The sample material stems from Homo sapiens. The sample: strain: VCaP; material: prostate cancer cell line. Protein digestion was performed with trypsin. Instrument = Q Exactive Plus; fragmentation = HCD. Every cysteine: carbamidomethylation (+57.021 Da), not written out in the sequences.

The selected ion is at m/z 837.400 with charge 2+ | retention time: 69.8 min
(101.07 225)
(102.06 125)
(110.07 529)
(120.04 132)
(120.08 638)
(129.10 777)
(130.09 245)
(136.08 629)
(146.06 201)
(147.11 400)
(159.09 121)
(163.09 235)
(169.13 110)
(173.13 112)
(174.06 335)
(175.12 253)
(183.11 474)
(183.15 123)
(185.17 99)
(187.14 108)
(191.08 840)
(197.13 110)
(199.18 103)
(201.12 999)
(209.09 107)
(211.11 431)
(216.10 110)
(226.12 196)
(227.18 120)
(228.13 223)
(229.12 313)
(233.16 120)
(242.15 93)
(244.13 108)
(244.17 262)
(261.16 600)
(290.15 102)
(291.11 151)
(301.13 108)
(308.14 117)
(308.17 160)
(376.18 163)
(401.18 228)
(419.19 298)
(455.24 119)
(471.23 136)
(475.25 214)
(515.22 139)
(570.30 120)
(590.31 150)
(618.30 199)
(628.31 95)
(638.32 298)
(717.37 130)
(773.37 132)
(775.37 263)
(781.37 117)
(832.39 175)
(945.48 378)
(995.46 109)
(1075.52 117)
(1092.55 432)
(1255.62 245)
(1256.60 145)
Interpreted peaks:
y1	147.11
y2	261.16
y3	376.18
y4	475.25
y5	638.32
y6	775.37
y8	945.48
y9	1092.55
y10	1255.62
y10²⁺	628.31
b2	229.12
b3	419.19
y1-H2O	129.10
y1-NH3	130.09
y2-NH3	244.13
y9-NH3	1075.52
b2-H2O	211.11
b3-H2O	401.18
a1	102.06
a2	201.12
int(VW[+3.9949])	290.15
int(HY)	301.13
int(GLH)	308.17
int(FGLH)	455.24
int(GLHY)	471.23
int(HYVD)	515.22
immonium H	110.07
immonium F	120.08
immonium Y	136.08
immonium W	159.09
Peptide candidates:
  EVW[+3.9949]YFGLHYVDNK (90%)
Monoisotopic mass: 1672.7886 Da
Explained intensity: 60%
Bonds covered: 10 of 12
Source protein: Ezrin (EZR, P15311)
Organism: Homo sapiens
Observed mass: 1672.785 Da